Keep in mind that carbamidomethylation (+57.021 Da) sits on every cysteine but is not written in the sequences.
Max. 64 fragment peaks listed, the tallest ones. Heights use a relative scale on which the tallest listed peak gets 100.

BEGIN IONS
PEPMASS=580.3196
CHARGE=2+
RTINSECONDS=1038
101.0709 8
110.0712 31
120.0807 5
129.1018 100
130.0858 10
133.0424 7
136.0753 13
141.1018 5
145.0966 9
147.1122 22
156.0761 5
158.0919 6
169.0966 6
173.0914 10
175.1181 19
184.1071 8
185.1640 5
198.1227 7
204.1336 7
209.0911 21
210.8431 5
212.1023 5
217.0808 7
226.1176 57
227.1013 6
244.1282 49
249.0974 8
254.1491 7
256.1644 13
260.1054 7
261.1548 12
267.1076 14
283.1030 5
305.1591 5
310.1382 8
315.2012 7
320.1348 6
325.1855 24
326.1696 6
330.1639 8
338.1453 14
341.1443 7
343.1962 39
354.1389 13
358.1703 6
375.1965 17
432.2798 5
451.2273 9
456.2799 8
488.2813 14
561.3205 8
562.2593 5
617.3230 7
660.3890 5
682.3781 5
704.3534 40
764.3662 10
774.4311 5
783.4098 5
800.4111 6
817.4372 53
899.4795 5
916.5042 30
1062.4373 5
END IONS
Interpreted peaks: 129.10 is y1-H2O+, 130.09 is y1-NH3+, 147.11 is y1+, 217.08 is internal SE, 226.12 is b2-H2O+, 227.10 is b2-NH3+, 244.13 is b2+, 261.15 is y2+, 315.20 is a3+, 325.19 is b3-H2O+, 326.17 is b3-NH3+, 330.16 is internal ISE, 343.20 is b3+, 358.17 is y3-NH3+, 375.20 is y3+, 456.28 is b4+, 488.28 is y4+, 617.32 is y5+, 704.35 is y6+, 800.41 is y7-NH3+, 817.44 is y7+, 899.48 is b8+, 916.50 is y8+
Top hit: DKVISELNNK - 99%
Modified residues: none
Matched intensity: 60%
Protein match: Major antigen-like (LOC116302485, A0A6P8ILG1)
Protein positions: 1010-1019
Order not fixed by the main ion series: D1-K2

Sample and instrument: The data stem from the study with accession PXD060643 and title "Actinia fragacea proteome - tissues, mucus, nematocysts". Organism: Actinia fragacea. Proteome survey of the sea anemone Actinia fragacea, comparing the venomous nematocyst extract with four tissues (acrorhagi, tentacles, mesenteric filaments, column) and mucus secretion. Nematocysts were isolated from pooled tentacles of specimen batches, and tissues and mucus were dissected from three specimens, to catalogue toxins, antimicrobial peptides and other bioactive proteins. Recorded for this sample: extract: SDT buffer protein extract, trypsin digest. The digesting enzyme was trypsin. Instrument of acquisition: Q Exactive HF.